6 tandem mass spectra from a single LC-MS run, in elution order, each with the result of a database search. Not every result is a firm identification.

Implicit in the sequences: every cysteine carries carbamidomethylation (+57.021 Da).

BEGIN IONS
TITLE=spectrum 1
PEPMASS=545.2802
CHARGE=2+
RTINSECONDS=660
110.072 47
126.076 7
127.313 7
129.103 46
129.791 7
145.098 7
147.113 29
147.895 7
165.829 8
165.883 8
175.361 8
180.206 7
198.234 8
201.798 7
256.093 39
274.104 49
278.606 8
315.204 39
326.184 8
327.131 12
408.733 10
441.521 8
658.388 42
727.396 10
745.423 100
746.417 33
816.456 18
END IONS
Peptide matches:
1) GDTASGGTKPAK (0.90)
Mods: none
Calculated mass: 1088.5462 Da
Explained intensity: 66%
Bond coverage: 5 of 11
Precursor neutral mass: 1088.546 Da
Labelled peaks: {"y1": 147.113, "y3": 315.204, "y7": 658.388, "y8": 745.423, "y9": 816.456, "y9++": 408.733, "b3": 274.104, "y1-H2O": 129.103, "b3-H2O": 256.093, "b4-H2O": 327.131}

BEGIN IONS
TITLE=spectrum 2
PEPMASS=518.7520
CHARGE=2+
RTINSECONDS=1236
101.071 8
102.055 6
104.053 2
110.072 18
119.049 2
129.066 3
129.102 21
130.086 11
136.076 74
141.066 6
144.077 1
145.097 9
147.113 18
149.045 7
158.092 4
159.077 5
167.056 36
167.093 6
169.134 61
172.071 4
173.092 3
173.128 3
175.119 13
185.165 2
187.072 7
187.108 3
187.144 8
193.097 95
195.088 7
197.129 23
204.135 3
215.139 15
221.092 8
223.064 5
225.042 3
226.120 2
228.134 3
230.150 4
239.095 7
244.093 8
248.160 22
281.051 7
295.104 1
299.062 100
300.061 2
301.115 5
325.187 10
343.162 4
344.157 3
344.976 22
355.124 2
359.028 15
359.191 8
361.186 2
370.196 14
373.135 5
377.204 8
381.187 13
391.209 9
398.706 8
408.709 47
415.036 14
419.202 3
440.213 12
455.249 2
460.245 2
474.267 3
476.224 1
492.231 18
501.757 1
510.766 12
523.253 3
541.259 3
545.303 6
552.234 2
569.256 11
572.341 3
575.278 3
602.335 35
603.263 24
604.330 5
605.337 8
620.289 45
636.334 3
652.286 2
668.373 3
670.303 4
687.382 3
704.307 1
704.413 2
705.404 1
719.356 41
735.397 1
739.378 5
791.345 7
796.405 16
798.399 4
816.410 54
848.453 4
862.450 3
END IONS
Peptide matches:
1) GYPVQDETK (0.99)
Mods: none
Calculated mass: 1035.4873 Da
Explained intensity: 55%
Bond coverage: 7 of 8
Precursor neutral mass: 1035.489 Da
Labelled peaks: {"y1": 147.113, "y2": 248.160, "y3": 377.204, "y4": 492.231, "y5": 620.289, "y6": 719.356, "y7": 816.410, "y7++": 408.709, "b2": 221.092, "y1-H2O": 129.102, "y1-NH3": 130.086, "y2-H2O": 230.150, "y3-H2O": 359.191, "y5-NH3": 603.263, "y7-H2O": 798.399, "a2": 193.097, "int PV-CO": 169.134, "int PV": 197.129, "int VQ": 228.134, "int QD": 244.093, "int PVQ": 325.187, "int VQD": 343.162, "int QDE-H2O": 355.124, "int QDE": 373.135, "int PVQD": 440.213, "int PVQDE": 569.256, "int PVQDET": 670.303, "Q immonium": 101.071, "E immonium": 102.055, "Y immonium": 136.076}

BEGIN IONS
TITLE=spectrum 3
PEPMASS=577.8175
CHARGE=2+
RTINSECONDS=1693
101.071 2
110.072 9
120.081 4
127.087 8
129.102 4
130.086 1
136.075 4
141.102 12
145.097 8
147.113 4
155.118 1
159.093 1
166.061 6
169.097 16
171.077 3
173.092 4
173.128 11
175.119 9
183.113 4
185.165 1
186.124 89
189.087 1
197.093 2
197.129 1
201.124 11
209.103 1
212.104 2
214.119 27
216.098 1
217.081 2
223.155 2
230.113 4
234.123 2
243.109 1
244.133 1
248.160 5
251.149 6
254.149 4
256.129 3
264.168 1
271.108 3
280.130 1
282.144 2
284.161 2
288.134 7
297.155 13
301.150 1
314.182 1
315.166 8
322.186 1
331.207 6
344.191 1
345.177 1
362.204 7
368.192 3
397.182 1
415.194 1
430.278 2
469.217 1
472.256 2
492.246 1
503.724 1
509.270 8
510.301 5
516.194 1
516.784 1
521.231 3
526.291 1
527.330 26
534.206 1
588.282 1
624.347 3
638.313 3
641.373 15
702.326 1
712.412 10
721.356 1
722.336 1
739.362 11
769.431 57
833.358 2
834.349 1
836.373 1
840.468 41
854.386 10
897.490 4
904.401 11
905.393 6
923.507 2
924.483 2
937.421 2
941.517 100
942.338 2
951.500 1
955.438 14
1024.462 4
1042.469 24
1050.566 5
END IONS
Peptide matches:
1) NVTAGANPVGVR (0.99)
Mods: none
Calculated mass: 1153.6204 Da
Explained intensity: 61%
Bond coverage: 9 of 11
Precursor neutral mass: 1153.620 Da
Labelled peaks: {"y1": 175.119, "y3": 331.207, "y4": 430.278, "y5": 527.330, "y6": 641.373, "y7": 712.412, "y8": 769.431, "y9": 840.468, "y10": 941.517, "b2": 214.119, "b3": 315.166, "y3-NH3": 314.182, "y5-NH3": 510.301, "y6-NH3": 624.347, "y10-H2O": 923.507, "y10-NH3": 924.483, "b2-NH3": 197.093, "b3-H2O": 297.155, "b4-H2O": 368.192, "a2": 186.124, "int TA-CO": 145.097, "int TA": 173.092, "int PV": 197.129, "int NP": 212.104, "int TAG": 230.113, "int GAN": 243.109, "int PVG": 254.149, "int TAGA": 301.150}
Probably co-isolated: ISTDTEFNTK, 2+, precursor 578.28. Ions: y1 147.113, b2 201.124, y2 248.160, y3 362.204, y4 509.270, y5 638.313, y6 739.362, y7 854.386, y8 955.438, y9 1042.469

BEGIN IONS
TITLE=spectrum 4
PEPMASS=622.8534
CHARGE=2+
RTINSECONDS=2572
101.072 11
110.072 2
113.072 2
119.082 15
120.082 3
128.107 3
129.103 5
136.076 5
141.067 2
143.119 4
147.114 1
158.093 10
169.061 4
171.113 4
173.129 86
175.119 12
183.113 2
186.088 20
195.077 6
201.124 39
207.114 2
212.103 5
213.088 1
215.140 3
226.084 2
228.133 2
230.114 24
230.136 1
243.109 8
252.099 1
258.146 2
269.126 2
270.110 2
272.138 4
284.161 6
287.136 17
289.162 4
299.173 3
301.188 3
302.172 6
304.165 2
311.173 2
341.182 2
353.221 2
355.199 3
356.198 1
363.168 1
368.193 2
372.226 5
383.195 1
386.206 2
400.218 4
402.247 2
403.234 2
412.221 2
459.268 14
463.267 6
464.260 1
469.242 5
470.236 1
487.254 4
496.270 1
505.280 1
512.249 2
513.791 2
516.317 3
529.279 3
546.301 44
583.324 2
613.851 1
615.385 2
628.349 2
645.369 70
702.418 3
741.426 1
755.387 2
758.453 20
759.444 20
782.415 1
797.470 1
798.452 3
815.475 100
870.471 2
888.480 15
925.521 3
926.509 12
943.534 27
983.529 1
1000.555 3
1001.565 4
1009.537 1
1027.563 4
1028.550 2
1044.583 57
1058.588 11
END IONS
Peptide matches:
1) TVTQGIVSGLNR (0.99)
Mods: none
Calculated mass: 1243.6884 Da
Explained intensity: 79%
Bond coverage: 10 of 11
Precursor neutral mass: 1243.692 Da
Labelled peaks: {"y1": 175.119, "y2": 289.162, "y3": 402.247, "y4": 459.268, "y5": 546.301, "y6": 645.369, "y7": 758.453, "y8": 815.475, "y9": 943.534, "y10": 1044.583, "b2": 201.124, "b3": 302.172, "b5": 487.254, "y1-NH3": 158.093, "y2-NH3": 272.138, "y5-NH3": 529.279, "y7-NH3": 741.426, "y8-H2O": 797.470, "y8-NH3": 798.452, "y9-H2O": 925.521, "y9-NH3": 926.509, "y9-H2O++": 463.267, "y10-NH3": 1027.563, "y10-H2O++": 513.791, "b2-H2O": 183.113, "b3-H2O": 284.161, "b4-H2O": 412.221, "b5-H2O": 469.242, "a2": 173.129, "precursor-H2O++": 613.851, "int GI-CO": 143.119, "int GI": 171.113, "int QG": 186.088, "int TQ-H2O": 212.103, "int LN": 228.133, "int TQ": 230.114, "int SGL": 258.146, "int TQG-H2O": 269.126, "int TQG": 287.136, "int QGI": 299.173, "int VTQG": 386.206, "int TQGI": 400.218, "Q immonium": 101.072}

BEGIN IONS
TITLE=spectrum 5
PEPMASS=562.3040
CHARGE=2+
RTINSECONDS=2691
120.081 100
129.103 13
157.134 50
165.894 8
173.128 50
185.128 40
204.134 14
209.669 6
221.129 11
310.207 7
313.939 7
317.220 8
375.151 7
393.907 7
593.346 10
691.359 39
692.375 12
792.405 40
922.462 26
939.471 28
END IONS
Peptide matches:
1) LAFTGSTEIGK (0.99)
Mods: none
Calculated mass: 1122.5921 Da
Explained intensity: 76%
Bond coverage: 5 of 10
Precursor neutral mass: 1122.593 Da
Labelled peaks: {"y2": 204.134, "y3": 317.220, "y7": 691.359, "y8": 792.405, "y9": 939.471, "b2": 185.128, "y1-H2O": 129.103, "y9-NH3": 922.462, "a2": 157.134, "int GSTE": 375.151, "F immonium": 120.081}

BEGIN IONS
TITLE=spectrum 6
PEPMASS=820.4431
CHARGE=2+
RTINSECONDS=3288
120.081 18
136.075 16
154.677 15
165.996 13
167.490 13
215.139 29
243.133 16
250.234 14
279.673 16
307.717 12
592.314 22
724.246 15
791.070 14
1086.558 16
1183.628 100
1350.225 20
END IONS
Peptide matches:
1) EILTPGANDVWVVAR (0.60)
2) anything else (0.40)
Precursor neutral mass: 1638.872 Da
Labelled peaks: {"y10": 1086.558, "y11": 1183.628, "y11++": 592.314, "b2": 243.133, "a2": 215.139}

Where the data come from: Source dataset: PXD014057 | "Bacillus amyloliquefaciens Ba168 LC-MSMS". The specimen is from Bacillus amyloliquefaciens. Conditions of this sample: strain: Ba168 (CGMCC 6462); material: culture supernatant proteins; medium: inorganic nitrogen medium (glucose, ammonium sulfate); time: 72 h; extract: ammonium sulfate precipitate, tryptic digest. The digesting enzyme was trypsin. These spectra were measured on Q Exactive.